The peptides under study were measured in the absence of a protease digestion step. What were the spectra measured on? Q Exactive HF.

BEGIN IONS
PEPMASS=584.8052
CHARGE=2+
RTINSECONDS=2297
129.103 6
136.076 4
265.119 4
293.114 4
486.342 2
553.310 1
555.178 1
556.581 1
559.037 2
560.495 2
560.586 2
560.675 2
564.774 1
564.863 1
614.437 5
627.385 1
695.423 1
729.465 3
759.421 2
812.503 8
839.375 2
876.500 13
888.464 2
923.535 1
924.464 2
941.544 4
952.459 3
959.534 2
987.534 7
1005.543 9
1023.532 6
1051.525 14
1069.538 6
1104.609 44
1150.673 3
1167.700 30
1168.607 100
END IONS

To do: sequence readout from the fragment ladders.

The precursor ion at m/z 584.8052 carries charge 2+, so its neutral mass is 1167.596 Da.

y series, C-terminal residue first, counted from water plus a proton (19.018):
y 486.342: +467.324 = a stretch of undetermined residues
y 614.437: +128.095 = K
y 729.465: +115.028 = D
y 876.500: +147.035 = M(+15.99)
y 1005.543: +129.043 = E
Taking the last y ion from MH+ leaves 163.06 = Y

Reading the b ions from the N-terminus, with a proton (1.007) as the start:
b2 293.114: +292.107 = a gap, perhaps E + Y
b4 555.178: +262.064 = a gap, perhaps D + M(+15.99), or M + M
b6 839.375: +284.197 = a gap, perhaps K + R
b7 952.459: +113.084 = L/I
b8 1051.525: +99.066 = V
Gap between the last b ion and the whole peptide (MH+, less water): 99.07 = V

Joining the ladders at b 839.375 and y 486.342: 156.11 = R

The peptide YEM(ox)DKRLVV is the match, with a theoretical mass of 1167.596 Da. The ladders do not distinguish L from I.

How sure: very high, 99%
Fragment assignments: 136.076 is Imm-Y | 265.119 is a2+ | 293.114 is b2+ | 486.342 is y4+ | 555.178 is b4+ | 614.437 is y5+ | 729.465 is y6+ | 812.503 is y7-CH4SO+ | 839.375 is b6+ | 876.500 is y7+ | 888.464 is b7-CH4SO+ | 924.464 is a7+ | 941.544 is y8-CH4SO+ | 952.459 is b7+ | 987.534 is y8-H2O+ | 1005.543 is y8+ | 1023.532 is a8+ | 1051.525 is b8+ | 1168.607 is prec+